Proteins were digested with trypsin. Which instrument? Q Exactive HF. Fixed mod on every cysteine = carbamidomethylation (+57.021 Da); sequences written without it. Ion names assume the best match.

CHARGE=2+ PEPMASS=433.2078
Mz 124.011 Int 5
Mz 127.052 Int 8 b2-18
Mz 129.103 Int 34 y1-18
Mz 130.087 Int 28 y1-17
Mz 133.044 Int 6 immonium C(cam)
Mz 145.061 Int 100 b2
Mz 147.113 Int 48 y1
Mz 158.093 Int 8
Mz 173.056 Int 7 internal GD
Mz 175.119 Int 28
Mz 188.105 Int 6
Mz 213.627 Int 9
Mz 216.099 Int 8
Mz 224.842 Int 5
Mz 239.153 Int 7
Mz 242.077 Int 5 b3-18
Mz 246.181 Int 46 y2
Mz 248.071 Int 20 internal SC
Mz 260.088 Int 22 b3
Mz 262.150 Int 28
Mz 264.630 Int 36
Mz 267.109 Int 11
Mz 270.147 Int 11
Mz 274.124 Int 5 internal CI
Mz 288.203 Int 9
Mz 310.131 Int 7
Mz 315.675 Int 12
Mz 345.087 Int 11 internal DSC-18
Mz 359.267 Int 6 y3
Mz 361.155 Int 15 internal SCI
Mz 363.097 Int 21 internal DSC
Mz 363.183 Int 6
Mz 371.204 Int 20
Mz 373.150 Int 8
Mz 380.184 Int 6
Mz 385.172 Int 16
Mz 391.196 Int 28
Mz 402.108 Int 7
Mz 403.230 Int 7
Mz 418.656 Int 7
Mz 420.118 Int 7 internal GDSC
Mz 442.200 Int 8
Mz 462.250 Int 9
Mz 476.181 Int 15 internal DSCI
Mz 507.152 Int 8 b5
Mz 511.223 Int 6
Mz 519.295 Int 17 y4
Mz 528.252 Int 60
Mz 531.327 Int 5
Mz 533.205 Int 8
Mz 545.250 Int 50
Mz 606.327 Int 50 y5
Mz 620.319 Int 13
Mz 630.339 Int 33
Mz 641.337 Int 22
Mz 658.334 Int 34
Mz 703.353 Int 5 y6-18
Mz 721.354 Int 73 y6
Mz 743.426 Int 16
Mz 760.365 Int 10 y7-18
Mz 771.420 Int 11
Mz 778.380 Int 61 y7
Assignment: SGDSCIVK [very high]
Modifications: only the fixed ones; Elemental formula: C34H60N10O14S; Cleavages seen: 7 of 7; Order taken from the database: none